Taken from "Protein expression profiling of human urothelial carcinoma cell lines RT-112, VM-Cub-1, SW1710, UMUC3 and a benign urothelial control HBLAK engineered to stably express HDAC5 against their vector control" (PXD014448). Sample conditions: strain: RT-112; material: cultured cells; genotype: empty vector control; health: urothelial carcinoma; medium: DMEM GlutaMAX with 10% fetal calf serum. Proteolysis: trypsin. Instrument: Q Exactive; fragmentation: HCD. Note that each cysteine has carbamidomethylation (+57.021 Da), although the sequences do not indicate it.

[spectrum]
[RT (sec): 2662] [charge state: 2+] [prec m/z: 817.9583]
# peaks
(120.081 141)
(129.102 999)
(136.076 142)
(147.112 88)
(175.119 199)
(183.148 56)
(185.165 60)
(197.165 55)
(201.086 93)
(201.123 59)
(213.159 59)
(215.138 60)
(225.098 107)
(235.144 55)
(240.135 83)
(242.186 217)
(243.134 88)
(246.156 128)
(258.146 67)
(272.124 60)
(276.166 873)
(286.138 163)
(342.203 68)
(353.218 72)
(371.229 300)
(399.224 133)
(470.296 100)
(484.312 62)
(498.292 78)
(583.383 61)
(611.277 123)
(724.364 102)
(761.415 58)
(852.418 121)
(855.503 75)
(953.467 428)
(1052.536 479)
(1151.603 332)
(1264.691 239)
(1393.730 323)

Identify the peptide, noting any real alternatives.
IKELVVTQLGYDTR - very high, 99%

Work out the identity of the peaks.
276.166 (y2); 1052.536 (y9); 953.467 (y8); 1151.603 (y10); 1393.730 (y12); 371.229 (b3); 1264.691 (y11); 242.186 (b2); 175.119 (y1); 136.076 (immonium Y); 611.277 (y5); 852.418 (y7); 724.364 (y6); 470.296 (internal KELV); 243.134 (internal EL); 240.135 (internal KE-H2O); 353.218 (b3-H2O); 342.203 (internal ELV); 258.146 (internal KE); 484.312 (b4); 583.383 (b5); 215.138 (internal EL-CO); 185.165 (internal LV-CO); 213.159 (internal LV); 201.123 (internal VT); 761.415 (y13++)

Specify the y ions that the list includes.
y1, y2, y5, y6, y7, y8, y9, y10, y11, y12 and y13.

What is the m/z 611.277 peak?
m/z 611.277 is due to y5, that is, the last 5 residues (GYDTR), charge 1+.

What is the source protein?
ATP-dependent 6-phosphofructokinase, platelet type (PFKP, Q01813), residues 288 to 301.

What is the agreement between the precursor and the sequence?
The calculated value is m/z 817.9592, and the resulting error is -1.1 ppm.